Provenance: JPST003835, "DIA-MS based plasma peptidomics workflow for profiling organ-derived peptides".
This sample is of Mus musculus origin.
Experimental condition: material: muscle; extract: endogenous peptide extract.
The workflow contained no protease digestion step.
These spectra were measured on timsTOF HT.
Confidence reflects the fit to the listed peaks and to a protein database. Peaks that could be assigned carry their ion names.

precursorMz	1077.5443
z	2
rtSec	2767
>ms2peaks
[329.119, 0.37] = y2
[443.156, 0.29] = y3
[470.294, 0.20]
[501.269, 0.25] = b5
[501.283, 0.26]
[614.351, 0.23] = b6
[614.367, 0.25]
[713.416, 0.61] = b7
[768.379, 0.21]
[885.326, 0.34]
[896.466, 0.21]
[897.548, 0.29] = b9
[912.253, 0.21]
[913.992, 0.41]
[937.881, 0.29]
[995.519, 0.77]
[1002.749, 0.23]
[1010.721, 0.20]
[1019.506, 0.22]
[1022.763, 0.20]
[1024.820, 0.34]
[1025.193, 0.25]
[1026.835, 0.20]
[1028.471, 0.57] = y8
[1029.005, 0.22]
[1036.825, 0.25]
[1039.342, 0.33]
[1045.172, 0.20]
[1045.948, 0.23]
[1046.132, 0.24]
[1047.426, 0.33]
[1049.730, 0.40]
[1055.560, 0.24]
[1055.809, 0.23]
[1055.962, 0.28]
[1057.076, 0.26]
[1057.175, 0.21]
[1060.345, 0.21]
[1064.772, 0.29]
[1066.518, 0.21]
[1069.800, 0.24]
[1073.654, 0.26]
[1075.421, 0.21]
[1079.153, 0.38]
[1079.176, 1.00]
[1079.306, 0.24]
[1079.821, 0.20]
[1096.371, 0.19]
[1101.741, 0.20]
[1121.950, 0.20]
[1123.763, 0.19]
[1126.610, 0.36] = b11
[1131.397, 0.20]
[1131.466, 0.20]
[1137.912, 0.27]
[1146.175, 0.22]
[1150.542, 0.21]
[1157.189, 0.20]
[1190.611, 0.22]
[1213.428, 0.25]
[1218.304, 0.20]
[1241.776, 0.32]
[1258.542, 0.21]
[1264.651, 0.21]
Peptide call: SGKVEIVAINDPFIDLNYM[Oxidation] - very likely, 90%
Modified residues: oxidation on M19 | Formula: C97H152N22O31S | Matched intensity: 17% | Bond coverage: 7 of 18 | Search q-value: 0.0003 | Precursor neutral mass: 2153.074 Da | Order not shown by the fragments: S1-E5, A8-I9, N10-D11, P12-L16, Y18-M19